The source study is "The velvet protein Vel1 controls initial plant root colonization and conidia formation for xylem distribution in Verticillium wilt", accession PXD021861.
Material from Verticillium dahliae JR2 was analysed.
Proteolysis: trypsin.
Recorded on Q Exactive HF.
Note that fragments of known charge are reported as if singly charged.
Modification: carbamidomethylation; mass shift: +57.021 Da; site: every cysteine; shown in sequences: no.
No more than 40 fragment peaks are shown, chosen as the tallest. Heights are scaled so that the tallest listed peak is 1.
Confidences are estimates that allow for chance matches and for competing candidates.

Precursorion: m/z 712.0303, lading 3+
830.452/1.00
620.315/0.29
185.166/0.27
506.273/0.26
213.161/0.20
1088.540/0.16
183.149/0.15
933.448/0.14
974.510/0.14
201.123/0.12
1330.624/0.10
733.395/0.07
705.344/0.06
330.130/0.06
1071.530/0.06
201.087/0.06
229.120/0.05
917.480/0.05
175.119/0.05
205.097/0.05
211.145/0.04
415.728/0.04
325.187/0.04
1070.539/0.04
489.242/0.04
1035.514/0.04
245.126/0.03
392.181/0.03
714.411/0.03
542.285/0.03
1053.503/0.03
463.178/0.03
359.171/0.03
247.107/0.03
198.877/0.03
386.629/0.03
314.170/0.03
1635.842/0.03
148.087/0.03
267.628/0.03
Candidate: VLAEEYLDINGSPINPFSR (99%)
Monoisotopic mass: 2133.0742 Da | Backbone bonds with an ion: 12 of 18 | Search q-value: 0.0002 | From protein: Vacuolar proton pump subunit B (BJF96_g7959, A0A2J8ER40) | Position in protein: 116-134 | Protein's organism: Verticillium dahliae | Order taken from the database: V1-L2, A3-E5, L7-D8, P16-S18
Assignments: {"y1": 175.119, "int PI-CO": 183.149, "a2": 185.166, "int AE": 201.087, "int LD-CO": 201.123, "int PI": 211.145, "b2": 213.161, "int LD": 229.120, "y2-NH3": 245.126, "int LAE": 314.170, "int PIN": 325.187, "int AEE": 330.130, "int NPF": 359.171, "int YLD": 392.181, "y7 2+": 415.728, "y4-NH3": 489.242, "y4": 506.273, "b5": 542.285, "y5": 620.315, "b6": 705.344, "y6": 733.395, "y7": 830.452, "y8": 917.480, "b8": 933.448, "y9": 974.510, "y10-H2O": 1070.539, "y10-NH3": 1071.530, "y10": 1088.540}